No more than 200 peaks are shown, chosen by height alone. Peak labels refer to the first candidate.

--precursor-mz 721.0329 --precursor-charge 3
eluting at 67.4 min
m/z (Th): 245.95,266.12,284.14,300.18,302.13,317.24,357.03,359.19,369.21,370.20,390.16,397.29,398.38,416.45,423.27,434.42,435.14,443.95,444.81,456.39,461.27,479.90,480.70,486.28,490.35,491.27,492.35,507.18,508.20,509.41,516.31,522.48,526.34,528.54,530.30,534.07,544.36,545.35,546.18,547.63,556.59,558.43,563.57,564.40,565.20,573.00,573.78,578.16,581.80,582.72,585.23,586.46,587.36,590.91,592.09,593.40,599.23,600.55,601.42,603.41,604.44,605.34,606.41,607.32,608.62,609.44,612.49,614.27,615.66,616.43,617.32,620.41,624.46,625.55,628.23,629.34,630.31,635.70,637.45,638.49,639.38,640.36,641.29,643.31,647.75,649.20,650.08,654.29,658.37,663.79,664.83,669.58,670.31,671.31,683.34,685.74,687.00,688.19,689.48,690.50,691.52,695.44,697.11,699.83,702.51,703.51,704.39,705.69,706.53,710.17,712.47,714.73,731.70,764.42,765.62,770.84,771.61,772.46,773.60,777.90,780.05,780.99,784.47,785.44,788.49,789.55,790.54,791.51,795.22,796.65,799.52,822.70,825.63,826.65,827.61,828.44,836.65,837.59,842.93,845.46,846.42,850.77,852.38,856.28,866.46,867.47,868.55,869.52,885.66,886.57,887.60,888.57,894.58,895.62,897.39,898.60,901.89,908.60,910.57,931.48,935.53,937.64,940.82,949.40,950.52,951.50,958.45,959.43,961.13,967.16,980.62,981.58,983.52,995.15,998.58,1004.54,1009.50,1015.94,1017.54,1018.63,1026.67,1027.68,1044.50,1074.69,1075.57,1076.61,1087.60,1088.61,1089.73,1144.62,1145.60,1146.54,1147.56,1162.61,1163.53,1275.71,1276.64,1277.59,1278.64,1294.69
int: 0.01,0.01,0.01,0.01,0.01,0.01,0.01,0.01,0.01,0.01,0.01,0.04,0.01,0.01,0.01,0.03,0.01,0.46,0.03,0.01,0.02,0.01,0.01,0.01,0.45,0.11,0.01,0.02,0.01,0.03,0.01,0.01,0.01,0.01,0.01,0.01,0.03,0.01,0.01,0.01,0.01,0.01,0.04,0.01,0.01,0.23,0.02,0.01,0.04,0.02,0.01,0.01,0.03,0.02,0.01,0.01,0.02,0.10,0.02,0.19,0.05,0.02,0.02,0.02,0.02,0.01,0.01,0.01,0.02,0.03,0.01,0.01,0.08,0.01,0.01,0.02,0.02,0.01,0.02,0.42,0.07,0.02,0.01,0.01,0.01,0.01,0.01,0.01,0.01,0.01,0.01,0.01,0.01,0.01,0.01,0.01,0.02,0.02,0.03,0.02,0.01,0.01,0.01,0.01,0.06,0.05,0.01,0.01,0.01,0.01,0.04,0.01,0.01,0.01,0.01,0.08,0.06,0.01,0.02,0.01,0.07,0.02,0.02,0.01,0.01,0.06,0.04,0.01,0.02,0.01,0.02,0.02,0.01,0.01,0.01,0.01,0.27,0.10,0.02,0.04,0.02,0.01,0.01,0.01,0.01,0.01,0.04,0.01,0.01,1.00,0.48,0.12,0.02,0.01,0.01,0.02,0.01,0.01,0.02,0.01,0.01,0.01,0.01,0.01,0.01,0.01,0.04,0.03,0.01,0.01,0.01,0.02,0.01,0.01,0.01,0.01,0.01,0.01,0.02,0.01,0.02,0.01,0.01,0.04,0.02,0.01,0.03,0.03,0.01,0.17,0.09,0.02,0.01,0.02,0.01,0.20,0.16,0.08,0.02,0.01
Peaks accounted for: 443.95 is y8++; 490.35 is y4; 491.27 is y4 13C; 509.41 is y9++; 544.36 is b9++; 573.00 is b10++; 603.41 is y5; 604.44 is y5 13C; 638.49 is b11++; 687.00 is b12++; 702.51 is y6; 789.55 is y7; 836.65 is b15++; 845.46 is b7; 846.42 is b7 13C; 868.55 is y8-H2O; 869.52 is y8-H2O 13C; 886.57 is y8; 887.60 is y8 13C; 1017.54 is y9; 1018.63 is y9 13C; 1074.69 is y10; 1075.57 is y10 13C; 1087.60 is b9; 1144.62 is b10; 1145.60 is b10 13C; 1275.71 is b11; 1276.64 is b11 13C
Likeliest peptide: RALDEMEIEGMPSVIPFAR
Confidence: very high, 99%
Alternative assignments: -
Theoretical neutral mass: 2160.0707 Da | Error: +2.8 ppm | Explained intensity: 61% | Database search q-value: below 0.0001 | Protein match: biotin carboxylase (H641_06855, U1F989) | Protein positions: 406-424 | Organism: Cutibacterium granulosum | Order not fixed by the main ion series: R1-E7, I8-E9, P16-R19

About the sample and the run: The sample was sourced from Cutibacterium granulosum DSM 20700. Digestion enzyme: trypsin. Spectra from Orbitrap Fusion Lumos, fragmentation method CID. Expect fragment mass errors of up to 0.5 m/z.